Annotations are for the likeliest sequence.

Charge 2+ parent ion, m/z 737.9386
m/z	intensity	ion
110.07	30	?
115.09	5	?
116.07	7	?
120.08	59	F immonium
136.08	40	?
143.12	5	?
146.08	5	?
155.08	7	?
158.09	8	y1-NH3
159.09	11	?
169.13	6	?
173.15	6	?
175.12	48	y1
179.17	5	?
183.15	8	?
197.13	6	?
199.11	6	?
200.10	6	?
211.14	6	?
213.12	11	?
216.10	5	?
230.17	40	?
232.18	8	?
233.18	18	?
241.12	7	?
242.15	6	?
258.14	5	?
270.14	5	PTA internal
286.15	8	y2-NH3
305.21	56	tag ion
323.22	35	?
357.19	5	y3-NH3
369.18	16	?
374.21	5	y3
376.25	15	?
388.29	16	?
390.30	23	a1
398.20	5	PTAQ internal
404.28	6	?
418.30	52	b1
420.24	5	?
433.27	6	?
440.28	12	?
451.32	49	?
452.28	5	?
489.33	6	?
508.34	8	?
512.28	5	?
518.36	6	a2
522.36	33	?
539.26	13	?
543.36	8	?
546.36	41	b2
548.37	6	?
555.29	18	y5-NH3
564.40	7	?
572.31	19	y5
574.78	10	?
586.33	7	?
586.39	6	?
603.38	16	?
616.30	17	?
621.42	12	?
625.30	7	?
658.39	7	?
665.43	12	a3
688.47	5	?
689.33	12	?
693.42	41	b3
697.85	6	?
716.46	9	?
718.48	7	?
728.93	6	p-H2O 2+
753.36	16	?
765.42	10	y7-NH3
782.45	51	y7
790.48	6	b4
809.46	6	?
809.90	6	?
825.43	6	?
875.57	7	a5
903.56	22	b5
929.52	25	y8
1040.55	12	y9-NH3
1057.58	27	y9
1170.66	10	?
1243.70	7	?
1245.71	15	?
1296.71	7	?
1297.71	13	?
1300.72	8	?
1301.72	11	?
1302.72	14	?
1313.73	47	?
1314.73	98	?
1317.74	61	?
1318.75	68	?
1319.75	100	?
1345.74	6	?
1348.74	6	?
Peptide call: [TMTpro]-LQFPLPTAQR
Conf.: 99%
Mods: a TMTpro tag on the N-terminus
Elemental formula: C62[13C]7H112N16[15N]2O17
Precursor mass error: -0.1 ppm
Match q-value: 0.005
Source protein: Galactokinase (GALK1, P51570)
Precursor neutral mass: 1473.863 Da

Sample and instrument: Origin (species): Homo sapiens. Protein cleavage by trypsin. Instrument = Orbitrap Exploris 480; fragmentation = HCD.